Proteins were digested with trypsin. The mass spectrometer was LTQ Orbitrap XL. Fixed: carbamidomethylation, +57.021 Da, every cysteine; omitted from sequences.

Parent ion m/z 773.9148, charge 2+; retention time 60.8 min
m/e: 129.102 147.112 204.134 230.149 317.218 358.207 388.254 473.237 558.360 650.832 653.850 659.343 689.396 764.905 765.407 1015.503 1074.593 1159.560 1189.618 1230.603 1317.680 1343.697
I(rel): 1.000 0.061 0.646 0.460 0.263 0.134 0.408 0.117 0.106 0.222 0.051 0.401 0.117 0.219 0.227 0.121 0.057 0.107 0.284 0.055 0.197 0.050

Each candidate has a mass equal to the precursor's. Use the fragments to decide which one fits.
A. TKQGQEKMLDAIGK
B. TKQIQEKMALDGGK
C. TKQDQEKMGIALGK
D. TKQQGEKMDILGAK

Answer: C

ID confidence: 99%
Fragment annotation: {"147.11": "y1 +K", "204.13": "y2 +G", "317.22": "y3 +L", "388.25": "y4 +A", "558.36": "y6 +GI", "689.40": "y7 +M", "1074.59": "y10 +QEK", "1189.62": "y11 +D", "1317.68": "y12 +Q", "659.34": "y12 2+", "230.15": "b2 +TK", "358.21": "b3 +Q", "473.24": "b4 +D", "1230.60": "b11", "1343.70": "b12 +L", "129.10": "y1-H2O", "650.83": "y12-NH3 2+", "764.91": "precursor-H2O 2+", "765.41": "precursor-NH3 2+"}